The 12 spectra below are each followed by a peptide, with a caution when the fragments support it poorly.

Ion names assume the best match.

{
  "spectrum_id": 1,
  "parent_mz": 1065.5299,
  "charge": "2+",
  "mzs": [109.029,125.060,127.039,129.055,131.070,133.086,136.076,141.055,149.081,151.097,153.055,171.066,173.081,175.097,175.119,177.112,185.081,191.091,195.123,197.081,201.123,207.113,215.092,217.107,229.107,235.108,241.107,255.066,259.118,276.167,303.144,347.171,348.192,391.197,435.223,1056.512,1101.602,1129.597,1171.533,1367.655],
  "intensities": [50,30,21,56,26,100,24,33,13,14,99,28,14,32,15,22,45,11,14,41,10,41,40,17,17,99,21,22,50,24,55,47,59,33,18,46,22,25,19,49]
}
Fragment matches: [(175.119, "y1"), (276.167, "y2"), (1056.512, "y9"), (1171.533, "y10"), (1367.655, "y12"), (235.108, "b2"), (348.192, "b3"), (207.113, "a2"), (391.197, "internal-NYI"), (136.076, "Y immonium")]
Match: AYLISNTPVDGGFNYIQ[Deamidated]TR
Assignment confidence: 0.55
Lower-ranked matches: AYLISNTPVDGGFN[Deamidated]YIQTR (0.30)
The peaks do not settle the modification site.

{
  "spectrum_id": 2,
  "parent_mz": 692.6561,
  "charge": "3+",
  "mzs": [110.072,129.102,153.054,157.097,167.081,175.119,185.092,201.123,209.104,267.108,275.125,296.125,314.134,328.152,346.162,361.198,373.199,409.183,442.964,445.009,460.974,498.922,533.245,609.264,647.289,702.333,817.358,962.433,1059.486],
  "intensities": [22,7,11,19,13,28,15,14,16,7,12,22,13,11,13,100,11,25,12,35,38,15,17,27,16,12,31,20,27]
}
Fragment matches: [(175.119, "y1"), (361.198, "y2"), (533.245, "y4"), (647.289, "y5"), (962.433, "y8"), (1059.486, "y9"), (209.104, "b2"), (346.162, "b3"), (702.333, "b6"), (817.358, "b7"), (409.183, "b7++"), (328.152, "b3-H2O"), (157.097, "internal-SP-CO"), (167.081, "internal-SP-H2O"), (185.092, "internal-SP"), (201.123, "internal-IS"), (267.108, "internal-HE"), (275.125, "internal-HH"), (296.125, "internal-PSE-H2O"), (314.134, "internal-PSE"), (110.072, "H immonium")]
Match: AHHENLDISPSEVNGDWR
Assignment confidence: 0.99
Lower-ranked matches: none found

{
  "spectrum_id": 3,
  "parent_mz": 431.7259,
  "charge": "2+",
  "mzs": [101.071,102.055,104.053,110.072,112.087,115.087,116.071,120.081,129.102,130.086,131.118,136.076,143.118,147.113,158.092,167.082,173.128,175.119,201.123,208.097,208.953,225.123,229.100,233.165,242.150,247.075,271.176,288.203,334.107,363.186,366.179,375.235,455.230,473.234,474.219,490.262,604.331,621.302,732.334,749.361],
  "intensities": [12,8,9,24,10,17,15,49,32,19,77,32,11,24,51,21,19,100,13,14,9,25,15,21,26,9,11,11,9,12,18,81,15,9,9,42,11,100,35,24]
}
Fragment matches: [(175.119, "y1"), (288.203, "y2"), (375.235, "y3"), (490.262, "y4"), (621.302, "y5"), (749.361, "y6"), (242.150, "b2"), (158.092, "y1-NH3"), (271.176, "y2-NH3"), (473.234, "y4-NH3"), (732.334, "y6-NH3"), (366.179, "y6-H2O++"), (225.123, "b2-NH3"), (173.128, "internal-SL-CO"), (201.123, "internal-SL"), (247.075, "internal-MD"), (334.107, "internal-MDS"), (101.071, "Q immonium"), (104.053, "M immonium"), (112.087, "R-NH3 immonium")]
Match: LQMDSLR
Assignment confidence: 0.99
Lower-ranked matches: none found

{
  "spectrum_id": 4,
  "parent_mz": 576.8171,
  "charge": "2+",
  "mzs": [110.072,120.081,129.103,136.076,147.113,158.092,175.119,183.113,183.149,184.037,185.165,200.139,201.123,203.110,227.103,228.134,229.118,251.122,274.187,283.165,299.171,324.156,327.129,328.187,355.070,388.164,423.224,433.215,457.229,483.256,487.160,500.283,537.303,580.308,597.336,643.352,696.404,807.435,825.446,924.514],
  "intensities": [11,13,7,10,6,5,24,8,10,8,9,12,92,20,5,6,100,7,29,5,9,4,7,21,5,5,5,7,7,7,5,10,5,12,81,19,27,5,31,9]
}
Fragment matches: [(175.119, "y1"), (274.187, "y2"), (500.283, "y4"), (597.336, "y5"), (299.171, "y5++"), (696.404, "y6"), (825.446, "y7"), (924.514, "y8"), (229.118, "b2"), (328.187, "b3"), (457.229, "b4"), (158.092, "y1-NH3"), (483.256, "y4-NH3"), (580.308, "y5-NH3"), (807.435, "y7-H2O"), (201.123, "a2"), (227.103, "internal-PE"), (324.156, "internal-PPE"), (423.224, "internal-EVPP")]
Match: DLVEVPPEVR
Assignment confidence: 0.99
Lower-ranked matches: none found

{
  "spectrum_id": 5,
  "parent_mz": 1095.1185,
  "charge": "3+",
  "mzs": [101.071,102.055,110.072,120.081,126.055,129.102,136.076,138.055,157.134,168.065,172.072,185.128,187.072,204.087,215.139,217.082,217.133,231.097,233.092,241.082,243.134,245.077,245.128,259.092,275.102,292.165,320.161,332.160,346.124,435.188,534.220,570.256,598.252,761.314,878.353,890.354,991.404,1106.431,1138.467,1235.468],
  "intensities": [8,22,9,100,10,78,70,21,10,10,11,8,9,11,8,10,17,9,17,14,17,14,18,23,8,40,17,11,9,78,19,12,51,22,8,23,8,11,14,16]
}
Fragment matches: [(1138.467, "y11"), (320.161, "b2"), (435.188, "b3"), (598.252, "b4"), (761.314, "b5"), (890.354, "b6"), (991.404, "b7"), (1106.431, "b8"), (1235.468, "b9"), (187.072, "y2-NH3"), (129.102, "a1"), (292.165, "a2"), (570.256, "a4"), (157.134, "internal-AI-CO"), (172.072, "internal-GN"), (185.128, "internal-AI"), (215.139, "internal-IE-CO"), (217.082, "internal-TD"), (217.133, "internal-PF-CO"), (231.097, "internal-ET"), (241.082, "internal-EE-H2O"), (243.134, "internal-IE"), (245.077, "internal-DE"), (245.128, "internal-PF"), (259.092, "internal-EE"), (332.160, "internal-PFS"), (346.124, "internal-ETD"), (534.220, "internal-PFSSD"), (101.071, "Q immonium"), (102.055, "E immonium"), (120.081, "F immonium"), (136.076, "Y immonium")]
Match: [Carbamidomethyl]-VYDYYETDEFAIEEYSAPFSSDSEQGNA
Assignment confidence: 0.40
Lower-ranked matches: none found

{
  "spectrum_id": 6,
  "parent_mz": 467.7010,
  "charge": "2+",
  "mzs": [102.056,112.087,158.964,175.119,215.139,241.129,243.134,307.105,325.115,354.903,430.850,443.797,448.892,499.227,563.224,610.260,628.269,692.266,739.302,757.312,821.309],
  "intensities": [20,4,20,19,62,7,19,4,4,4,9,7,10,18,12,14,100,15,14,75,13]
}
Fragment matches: [(175.119, "y1"), (563.224, "y5"), (692.266, "y6"), (821.309, "y7"), (243.134, "b2"), (499.227, "y5-CH4SO"), (628.269, "y6-CH4SO"), (757.312, "y7-CH4SO"), (215.139, "a2"), (102.056, "E immonium"), (112.087, "R-NH3 immonium")]
Match: IEEN[Ammonia-loss]GSM[Oxidation]R
Assignment confidence: 0.70
Lower-ranked matches: none found

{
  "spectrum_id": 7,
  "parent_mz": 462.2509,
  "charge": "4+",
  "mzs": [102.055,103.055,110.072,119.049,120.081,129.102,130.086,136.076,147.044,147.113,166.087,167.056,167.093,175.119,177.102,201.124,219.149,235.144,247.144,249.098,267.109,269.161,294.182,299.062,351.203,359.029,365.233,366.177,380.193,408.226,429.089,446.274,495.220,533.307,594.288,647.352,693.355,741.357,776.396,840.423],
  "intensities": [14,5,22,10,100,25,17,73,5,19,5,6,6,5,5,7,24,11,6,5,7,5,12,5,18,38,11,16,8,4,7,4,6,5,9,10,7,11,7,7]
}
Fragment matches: [(147.113, "y1"), (294.182, "y2"), (351.203, "y3"), (247.144, "b2"), (840.423, "b7"), (129.102, "y1-H2O"), (130.086, "y1-NH3"), (446.274, "y4-H2O"), (533.307, "y5-H2O"), (647.352, "y6-H2O"), (776.396, "y7-H2O"), (219.149, "a2"), (201.124, "internal-SL"), (249.098, "internal-EH-H2O"), (267.109, "internal-EH"), (366.177, "internal-VEH"), (380.193, "internal-EHI"), (495.220, "internal-EHID"), (102.055, "E immonium"), (110.072, "H immonium"), (120.081, "F immonium")]
Match: VFVEHIDVLENSLGFK
Assignment confidence: 0.85
Lower-ranked matches: none found

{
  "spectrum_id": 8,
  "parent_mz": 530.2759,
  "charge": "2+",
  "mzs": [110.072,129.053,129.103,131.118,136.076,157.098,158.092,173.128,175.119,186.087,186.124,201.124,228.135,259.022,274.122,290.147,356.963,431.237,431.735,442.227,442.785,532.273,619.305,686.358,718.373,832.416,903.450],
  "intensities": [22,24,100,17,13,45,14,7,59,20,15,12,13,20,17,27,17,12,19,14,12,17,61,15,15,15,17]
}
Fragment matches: [(175.119, "y1"), (290.147, "y2"), (532.273, "y4"), (619.305, "y5"), (718.373, "y6"), (832.416, "y7"), (903.450, "y8"), (157.098, "b2"), (228.135, "b3"), (158.092, "y1-NH3"), (129.103, "a2"), (173.128, "internal-SI-CO"), (186.087, "internal-AN"), (201.124, "internal-SI")]
Match: GVANVSIEDR
Assignment confidence: 0.99
Lower-ranked matches: none found

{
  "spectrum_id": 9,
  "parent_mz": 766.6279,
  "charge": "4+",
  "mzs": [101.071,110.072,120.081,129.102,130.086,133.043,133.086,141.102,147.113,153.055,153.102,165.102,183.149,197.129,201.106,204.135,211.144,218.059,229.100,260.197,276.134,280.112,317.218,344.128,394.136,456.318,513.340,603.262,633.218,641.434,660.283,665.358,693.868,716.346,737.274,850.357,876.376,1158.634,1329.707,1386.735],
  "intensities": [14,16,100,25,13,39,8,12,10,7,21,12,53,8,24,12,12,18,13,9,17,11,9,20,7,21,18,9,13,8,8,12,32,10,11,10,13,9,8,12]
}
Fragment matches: [(147.113, "y1"), (260.197, "y2"), (456.318, "y4"), (641.434, "y5"), (1158.634, "y10"), (1386.735, "y12"), (693.868, "y12++"), (603.262, "b5"), (716.346, "b6"), (876.376, "b7"), (129.102, "y1-H2O"), (130.086, "y1-NH3"), (344.128, "internal-PMD"), (633.218, "internal-PMDSSD"), (101.071, "Q immonium"), (120.081, "F immonium"), (133.043, "C(cam) immonium")]
Match: KTEEDLC[Carbamidomethyl]VGC[Carbamidomethyl]FQPIPMDSSDLK[Carbamidomethyl]PVLK
Assignment confidence: 0.35
Lower-ranked matches: none found

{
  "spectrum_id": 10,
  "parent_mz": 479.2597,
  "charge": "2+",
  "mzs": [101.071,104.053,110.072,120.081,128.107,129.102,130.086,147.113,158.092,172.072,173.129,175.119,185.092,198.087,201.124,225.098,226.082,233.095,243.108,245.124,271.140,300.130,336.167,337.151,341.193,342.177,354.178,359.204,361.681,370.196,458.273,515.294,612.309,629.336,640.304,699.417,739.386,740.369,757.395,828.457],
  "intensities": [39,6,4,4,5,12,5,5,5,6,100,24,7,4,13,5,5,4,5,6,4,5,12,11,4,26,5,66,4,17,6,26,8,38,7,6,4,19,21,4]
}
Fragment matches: [(175.119, "y1"), (359.204, "y3"), (458.273, "y4"), (515.294, "y5"), (629.336, "y6"), (757.395, "y7"), (201.124, "b2"), (158.092, "y1-NH3"), (245.124, "y2-NH3"), (341.193, "y3-H2O"), (342.177, "y3-NH3"), (612.309, "y6-NH3"), (739.386, "y7-H2O"), (740.369, "y7-NH3"), (370.196, "y7-H2O++"), (173.129, "a2"), (172.072, "internal-NG"), (185.092, "internal-PS"), (243.108, "internal-QN"), (271.140, "internal-NGV"), (300.130, "internal-QNG"), (101.071, "Q immonium")]
Match: SLQNGVPSR
Assignment confidence: 0.99
Lower-ranked matches: none found

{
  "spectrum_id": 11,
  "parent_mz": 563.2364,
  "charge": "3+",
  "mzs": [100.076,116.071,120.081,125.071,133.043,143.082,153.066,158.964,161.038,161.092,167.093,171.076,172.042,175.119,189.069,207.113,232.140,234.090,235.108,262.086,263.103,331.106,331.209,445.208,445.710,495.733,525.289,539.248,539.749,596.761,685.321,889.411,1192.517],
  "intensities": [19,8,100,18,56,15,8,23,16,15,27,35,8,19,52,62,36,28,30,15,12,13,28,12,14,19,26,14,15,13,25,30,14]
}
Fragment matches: [(175.119, "y1"), (232.140, "y2"), (331.209, "y3"), (525.289, "y4"), (685.321, "y5"), (889.411, "y7"), (445.208, "y7++"), (495.733, "y8++"), (539.248, "y9++"), (1192.517, "y10"), (596.761, "y10++"), (262.086, "b2"), (331.106, "b3-H2O"), (133.043, "a1"), (234.090, "a2"), (207.113, "internal-SF-CO"), (235.108, "internal-SF"), (263.103, "internal-FD"), (120.081, "F immonium"), (539.749, "y9++ isotope")]
Match: C[Carbamidomethyl]TSFDSTGFC[Carbamidomethyl]H[Carbamidomethyl]VGR
Assignment confidence: 0.90
Lower-ranked matches: none found

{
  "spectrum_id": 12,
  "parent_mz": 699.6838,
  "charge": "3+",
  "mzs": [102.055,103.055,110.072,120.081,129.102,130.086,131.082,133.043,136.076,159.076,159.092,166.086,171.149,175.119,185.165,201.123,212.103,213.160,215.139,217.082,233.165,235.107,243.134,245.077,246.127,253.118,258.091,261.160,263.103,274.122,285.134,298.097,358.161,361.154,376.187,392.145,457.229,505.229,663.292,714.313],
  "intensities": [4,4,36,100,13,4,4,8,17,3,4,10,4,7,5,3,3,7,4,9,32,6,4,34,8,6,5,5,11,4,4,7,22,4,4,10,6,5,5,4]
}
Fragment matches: [(166.086, "y1"), (253.118, "y2"), (663.292, "y5"), (261.160, "b2"), (376.187, "b3"), (505.229, "b4"), (235.107, "y2-H2O"), (233.165, "a2"), (185.165, "internal-LV-CO"), (201.123, "internal-LS"), (213.160, "internal-LV"), (215.139, "internal-EL-CO"), (217.082, "internal-DE-CO"), (243.134, "internal-EL"), (245.077, "internal-DE"), (246.127, "internal-C[Carbamidomethyl]L-CO"), (263.103, "internal-FD"), (274.122, "internal-C[Carbamidomethyl]L"), (285.134, "internal-FH"), (298.097, "internal-HC[Carbamidomethyl]"), (358.161, "internal-DEL"), (361.154, "internal-C[Carbamidomethyl]LS"), (392.145, "internal-FDE"), (457.229, "internal-DELV"), (102.055, "E immonium"), (110.072, "H immonium"), (120.081, "F immonium"), (133.043, "C(cam) immonium")]
Match: LFDELVVDKDLFHC[Carbamidomethyl]LSF
Assignment confidence: 0.90
Lower-ranked matches: none found

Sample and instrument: The origin of the sample is Rattus norvegicus. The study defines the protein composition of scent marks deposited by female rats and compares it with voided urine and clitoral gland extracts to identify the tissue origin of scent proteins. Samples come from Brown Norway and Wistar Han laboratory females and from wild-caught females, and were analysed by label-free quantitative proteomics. The enzyme used for digestion was trypsin.